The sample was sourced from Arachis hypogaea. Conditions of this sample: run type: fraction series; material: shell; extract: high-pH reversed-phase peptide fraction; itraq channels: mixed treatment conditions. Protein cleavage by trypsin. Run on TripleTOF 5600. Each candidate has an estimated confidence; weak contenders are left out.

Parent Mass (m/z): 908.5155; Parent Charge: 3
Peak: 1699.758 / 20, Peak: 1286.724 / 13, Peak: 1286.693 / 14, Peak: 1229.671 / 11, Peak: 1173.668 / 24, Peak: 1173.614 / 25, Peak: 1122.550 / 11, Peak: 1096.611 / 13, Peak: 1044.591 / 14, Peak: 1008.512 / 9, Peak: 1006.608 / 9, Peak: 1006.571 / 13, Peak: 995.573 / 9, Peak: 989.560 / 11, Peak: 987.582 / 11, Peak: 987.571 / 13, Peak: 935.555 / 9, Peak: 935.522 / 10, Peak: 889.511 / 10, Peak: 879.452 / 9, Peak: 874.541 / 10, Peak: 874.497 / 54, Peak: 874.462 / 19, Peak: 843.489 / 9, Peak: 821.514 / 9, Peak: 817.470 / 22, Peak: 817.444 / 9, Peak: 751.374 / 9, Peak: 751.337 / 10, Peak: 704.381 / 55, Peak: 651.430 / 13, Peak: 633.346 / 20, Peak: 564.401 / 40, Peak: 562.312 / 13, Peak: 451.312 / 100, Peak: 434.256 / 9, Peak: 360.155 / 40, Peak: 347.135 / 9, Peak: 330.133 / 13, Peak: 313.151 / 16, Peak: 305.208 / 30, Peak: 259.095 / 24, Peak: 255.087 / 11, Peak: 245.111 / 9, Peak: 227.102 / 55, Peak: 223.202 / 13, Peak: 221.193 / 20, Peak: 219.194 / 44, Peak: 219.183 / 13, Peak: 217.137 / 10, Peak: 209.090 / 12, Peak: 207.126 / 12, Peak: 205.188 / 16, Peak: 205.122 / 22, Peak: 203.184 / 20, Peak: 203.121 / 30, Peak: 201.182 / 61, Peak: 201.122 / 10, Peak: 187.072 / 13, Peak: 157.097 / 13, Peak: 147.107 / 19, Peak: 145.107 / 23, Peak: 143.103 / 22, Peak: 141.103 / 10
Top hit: [+304.2054]-EQAALGLGELIEVTSEQSLK[+304.2054]
Conf.: very high, 99%
Modified residues: an iTRAQ 8-plex tag on the N-terminus and an iTRAQ 8-plex tag on K20; Elemental formula: C105[13C]14H203N29[15N]2O40; Monoisotopic mass: 2722.5214 Da; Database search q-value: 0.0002; Observed mass: 2722.525 Da; Residues the ladder does not order: E9-L10, I11-V13, S15-Q17
Fragment annotation: y1 = 451.312, y2 = 564.401, y3 = 651.430, y6 = 995.573, y7 = 1096.611, b1 = 434.256, b2 = 562.312, b3 = 633.346, b4 = 704.381, b5 = 817.470, b6 = 874.497, b7 = 987.582, b8 = 1044.591, b10 = 1286.724